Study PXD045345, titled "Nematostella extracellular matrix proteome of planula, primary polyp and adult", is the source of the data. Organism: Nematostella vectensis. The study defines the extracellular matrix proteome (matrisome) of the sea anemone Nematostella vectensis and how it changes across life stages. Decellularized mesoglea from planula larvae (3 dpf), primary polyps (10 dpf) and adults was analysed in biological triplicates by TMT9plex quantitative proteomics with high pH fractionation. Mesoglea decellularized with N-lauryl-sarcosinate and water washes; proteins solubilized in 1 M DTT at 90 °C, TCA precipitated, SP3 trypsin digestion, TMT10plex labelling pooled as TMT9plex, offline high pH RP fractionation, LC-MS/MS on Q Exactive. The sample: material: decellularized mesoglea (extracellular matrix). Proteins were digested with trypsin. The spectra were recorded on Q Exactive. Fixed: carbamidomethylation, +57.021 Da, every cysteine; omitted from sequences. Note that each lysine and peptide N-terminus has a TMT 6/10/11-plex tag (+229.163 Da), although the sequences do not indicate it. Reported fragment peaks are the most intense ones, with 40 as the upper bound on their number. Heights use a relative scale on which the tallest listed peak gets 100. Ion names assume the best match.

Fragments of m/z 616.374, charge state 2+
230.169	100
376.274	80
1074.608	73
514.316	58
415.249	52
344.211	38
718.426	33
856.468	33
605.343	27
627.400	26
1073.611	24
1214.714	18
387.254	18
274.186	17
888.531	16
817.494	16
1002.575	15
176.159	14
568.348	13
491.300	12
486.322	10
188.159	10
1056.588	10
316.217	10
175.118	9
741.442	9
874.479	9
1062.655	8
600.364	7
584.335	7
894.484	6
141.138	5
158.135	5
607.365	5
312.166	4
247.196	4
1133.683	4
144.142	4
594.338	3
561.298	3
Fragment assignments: 376.27 y1 +K, 491.30 y2 +D, 605.34 y3 +N, 718.43 y4 +I, 817.49 y5 +V, 888.53 y6 +A, 344.21 b1 +N, 415.25 b2 +A, 514.32 b3 +V, 627.40 b4 +I, 741.44 b5 +N, 856.47 b6 +D, 316.22 a1, 387.25 a2, 486.32 a3, 607.37 prec-18^2+, 230.17 whole tag
Leading candidate: NAVINDK, 0.99
Elemental formula: C48[13C]8H96N12[15N]2O16
Matched intensity: 67%
Bonds covered: 6 of 6
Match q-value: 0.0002
Species: Nematostella vectensis